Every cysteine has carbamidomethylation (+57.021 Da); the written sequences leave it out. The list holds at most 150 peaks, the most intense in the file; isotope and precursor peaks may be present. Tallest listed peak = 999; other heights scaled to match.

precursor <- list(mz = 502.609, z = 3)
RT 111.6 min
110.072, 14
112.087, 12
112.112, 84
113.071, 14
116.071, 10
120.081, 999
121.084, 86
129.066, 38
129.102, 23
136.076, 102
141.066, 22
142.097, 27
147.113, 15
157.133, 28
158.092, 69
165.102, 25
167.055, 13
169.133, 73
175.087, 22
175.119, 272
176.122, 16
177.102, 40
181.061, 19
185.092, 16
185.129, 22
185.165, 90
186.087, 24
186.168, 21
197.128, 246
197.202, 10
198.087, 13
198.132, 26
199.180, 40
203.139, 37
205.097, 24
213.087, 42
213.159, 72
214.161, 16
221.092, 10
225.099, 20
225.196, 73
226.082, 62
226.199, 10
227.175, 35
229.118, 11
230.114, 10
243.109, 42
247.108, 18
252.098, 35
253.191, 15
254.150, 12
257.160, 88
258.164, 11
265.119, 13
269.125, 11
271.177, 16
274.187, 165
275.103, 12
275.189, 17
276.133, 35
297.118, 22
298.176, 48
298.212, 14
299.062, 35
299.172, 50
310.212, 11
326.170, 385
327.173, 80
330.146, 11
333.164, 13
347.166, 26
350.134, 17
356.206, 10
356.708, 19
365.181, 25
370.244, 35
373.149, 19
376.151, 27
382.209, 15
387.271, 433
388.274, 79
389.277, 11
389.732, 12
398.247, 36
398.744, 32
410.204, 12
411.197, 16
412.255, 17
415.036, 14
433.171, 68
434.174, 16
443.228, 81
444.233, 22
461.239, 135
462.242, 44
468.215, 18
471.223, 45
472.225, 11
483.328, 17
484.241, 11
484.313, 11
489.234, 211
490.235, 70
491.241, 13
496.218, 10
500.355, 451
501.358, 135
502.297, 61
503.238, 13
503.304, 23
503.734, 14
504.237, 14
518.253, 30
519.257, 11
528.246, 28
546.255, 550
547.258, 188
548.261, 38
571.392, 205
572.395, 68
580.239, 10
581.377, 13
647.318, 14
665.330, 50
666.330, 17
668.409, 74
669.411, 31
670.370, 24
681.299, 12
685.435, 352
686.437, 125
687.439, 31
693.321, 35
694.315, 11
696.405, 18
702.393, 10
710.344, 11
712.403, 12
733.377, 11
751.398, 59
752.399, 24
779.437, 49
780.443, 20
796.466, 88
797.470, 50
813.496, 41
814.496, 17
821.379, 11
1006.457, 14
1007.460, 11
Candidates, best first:
1) [+26.0157]-LGEYGFQNALIVR (90%)
Source protein: Albumin (ALB, P02769)
Residues whose order the peaks leave open: L1-G2
Fragment annotation: 112.087 is imm. R-NH3, 112.112 is a1, 120.081 is imm. F, 121.084 is imm. F isotope, 136.076 is imm. Y, 157.133 is internal AL-CO, 158.092 is y1-NH3, 169.133 is a2, 175.119 is y1, 176.122 is y1 isotope, 177.102 is internal GF-CO, 185.129 is internal AL, 185.165 is internal IV-CO, 186.087 is internal NA, 186.168 is internal IV-CO isotope, 197.128 is b2, 198.132 is b2 isotope, 199.180 is internal LI-CO, 205.097 is internal GF, 213.159 is internal IV, 214.161 is internal IV isotope, 221.092 is internal YG, 227.175 is internal LI, 243.109 is internal QN, 257.160 is y2-NH3, 258.164 is y2-NH3 isotope, 274.187 is y2, 275.189 is y2 isotope, 276.133 is internal FQ, 298.176 is a3, 298.212 is internal ALI, 299.172 is internal NAL, 326.170 is b3, 327.173 is b3 isotope, 350.134 is internal GEY, 370.244 is y3-NH3, 387.271 is y3, 388.274 is y3 isotope, 389.277 is y3 2nd isotope, 412.255 is internal NALI, 461.239 is a4, 462.242 is a4 isotope, 471.223 is b4-H2O, 472.225 is b4-H2O isotope, 483.328 is y4-NH3, 489.234 is b4, 490.235 is b4 isotope, 491.241 is b4 2nd isotope, 496.218 is internal YGFQ, 500.355 is y4, 501.358 is y4 isotope, 528.246 is b5-H2O, 546.255 is b5, 547.258 is b5 isotope, 548.261 is b5 2nd isotope, 571.392 is y5, 572.395 is y5 isotope, 665.330 is a6, 666.330 is a6 isotope, 668.409 is y6-NH3, 669.411 is y6-NH3 isotope, 685.435 is y6, 686.437 is y6 isotope, 687.439 is y6 2nd isotope, 693.321 is b6, 796.466 is y7-NH3, 797.470 is y7-NH3 isotope, 813.496 is y7, 814.496 is y7 isotope, 821.379 is b7, 1006.457 is b9, 1007.460 is b9 isotope

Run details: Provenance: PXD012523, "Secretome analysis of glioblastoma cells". Sample origin: Homo sapiens. Sample conditions: strain: LN308 glioblastoma cell line; material: conditioned medium (secretome); medium: serum-free DMEM; extract: ethanol-precipitated proteins, tryptic digest. The protease used was trypsin. Acquired on Q Exactive with HCD.